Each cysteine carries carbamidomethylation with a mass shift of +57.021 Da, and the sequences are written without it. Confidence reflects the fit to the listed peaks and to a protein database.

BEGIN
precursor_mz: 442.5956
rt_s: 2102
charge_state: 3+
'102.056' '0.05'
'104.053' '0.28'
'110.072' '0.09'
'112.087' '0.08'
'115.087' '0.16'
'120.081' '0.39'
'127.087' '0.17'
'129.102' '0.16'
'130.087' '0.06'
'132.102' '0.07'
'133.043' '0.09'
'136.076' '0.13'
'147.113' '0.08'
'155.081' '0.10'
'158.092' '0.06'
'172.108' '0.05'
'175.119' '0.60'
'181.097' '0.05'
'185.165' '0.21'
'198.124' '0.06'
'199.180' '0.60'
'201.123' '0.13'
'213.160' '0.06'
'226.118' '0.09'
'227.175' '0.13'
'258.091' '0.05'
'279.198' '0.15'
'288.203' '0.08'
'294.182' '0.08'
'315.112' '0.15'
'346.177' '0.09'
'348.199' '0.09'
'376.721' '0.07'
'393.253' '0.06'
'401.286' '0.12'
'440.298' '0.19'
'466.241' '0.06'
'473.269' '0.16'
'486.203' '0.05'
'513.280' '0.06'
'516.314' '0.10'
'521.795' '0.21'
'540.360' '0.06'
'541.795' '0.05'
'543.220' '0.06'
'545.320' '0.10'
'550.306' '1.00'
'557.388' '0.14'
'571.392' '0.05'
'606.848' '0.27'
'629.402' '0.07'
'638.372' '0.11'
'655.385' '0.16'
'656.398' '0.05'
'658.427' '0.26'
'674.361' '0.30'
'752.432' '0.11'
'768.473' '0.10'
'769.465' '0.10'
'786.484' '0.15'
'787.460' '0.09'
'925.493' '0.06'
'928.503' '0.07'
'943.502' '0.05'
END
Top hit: LLGPCLDILRR
Confidence in the match: 0.99
Calculated monoisotopic mass: 1324.7649 Da
Share of listed intensity explained: 51%
Protein match: cAMP-dependent protein kinase type II regulatory subunit (EmuJ_000775600, A0A068Y6M8)
Location: 333-343
Organism: Echinococcus multilocularis
Precursor neutral mass: 1324.765 Da
Stretches of unproven order: L6-D7, I8-R10
Assigned peaks: immonium R-NH3 112.087, internal-GP-CO 127.087, immonium C(cam) 133.043, internal-GP 155.081, y1-NH3 158.092, y1 175.119, a2 199.180, b2 227.175, internal-PC 258.091, y4^2 279.198, internal-GPC 315.112, y8^3 348.199, y6^2 393.253, y7^2 473.269, internal-PCLD 486.203, y8-NH3^2 513.280, y8^2 521.795, y4-NH3 540.360, y9-NH3^2 541.795, y9^2 550.306, y4 557.388, y10^2 606.848, y5-NH3 655.385, y6-NH3 768.473, y7-NH3 928.503

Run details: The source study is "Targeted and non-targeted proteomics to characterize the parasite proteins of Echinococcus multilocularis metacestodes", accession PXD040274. The sample material stems from Echinococcus multilocularis. Sample conditions: material: metacestode vesicle tissue; method: nanoLC C18, Q Exactive, data-dependent label-free. The proteins underwent trypsin digestion. Acquired with HCD fragmentation.